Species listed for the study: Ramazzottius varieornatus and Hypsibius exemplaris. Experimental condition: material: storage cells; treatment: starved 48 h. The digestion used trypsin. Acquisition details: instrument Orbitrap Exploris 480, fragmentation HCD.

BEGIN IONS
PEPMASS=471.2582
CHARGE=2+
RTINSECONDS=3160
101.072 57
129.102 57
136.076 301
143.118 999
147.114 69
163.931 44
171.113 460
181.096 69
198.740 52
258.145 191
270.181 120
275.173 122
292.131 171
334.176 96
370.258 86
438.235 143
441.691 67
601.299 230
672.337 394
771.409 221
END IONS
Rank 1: GLVAYYQK (0.99)
Mods: none
Elemental formula: C45H68N10O12
Calculated mass: 940.5018 Da
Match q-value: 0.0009
Precursor neutral mass: 940.502 Da
Assignments: 101.072 -> imm. Q, 129.102 -> y1-H2O, 136.076 -> imm. Y, 143.118 -> a2, 147.114 -> y1, 171.113 -> b2, 258.145 -> y2-NH3, 270.181 -> b3, 275.173 -> y2, 292.131 -> int(YQ), 334.176 -> int(VAY), 438.235 -> y3, 601.299 -> y4, 672.337 -> y5, 771.409 -> y6